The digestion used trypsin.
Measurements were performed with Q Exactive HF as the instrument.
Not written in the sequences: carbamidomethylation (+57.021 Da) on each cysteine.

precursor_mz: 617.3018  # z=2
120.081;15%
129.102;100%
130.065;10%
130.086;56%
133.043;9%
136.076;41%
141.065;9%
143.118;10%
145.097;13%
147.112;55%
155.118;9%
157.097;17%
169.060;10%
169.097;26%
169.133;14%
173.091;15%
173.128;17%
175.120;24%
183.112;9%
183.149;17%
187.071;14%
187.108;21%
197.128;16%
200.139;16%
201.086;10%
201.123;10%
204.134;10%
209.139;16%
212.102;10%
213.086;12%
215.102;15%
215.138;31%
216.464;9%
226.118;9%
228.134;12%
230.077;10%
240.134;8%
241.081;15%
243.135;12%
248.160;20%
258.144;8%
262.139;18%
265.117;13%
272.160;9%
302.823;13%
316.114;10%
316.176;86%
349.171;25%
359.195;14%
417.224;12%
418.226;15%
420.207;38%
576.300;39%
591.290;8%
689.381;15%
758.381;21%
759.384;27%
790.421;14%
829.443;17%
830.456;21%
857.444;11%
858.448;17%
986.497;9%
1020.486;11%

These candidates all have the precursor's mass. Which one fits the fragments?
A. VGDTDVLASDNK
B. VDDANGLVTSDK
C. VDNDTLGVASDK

C

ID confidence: 99%
Peak identities: 129.10 = y1-18 | 130.09 = y1-17 | 147.11 = y1 | 187.11 = a2 | 215.10 = b2 | 228.13 = internal GVA | 240.13 = internal VAS-18 | 258.14 = internal VAS | 262.14 = y2 | 272.16 = internal TLG | 349.17 = y3 | 420.21 = y4 | 576.30 = y6 | 689.38 = y7 | 790.42 = y8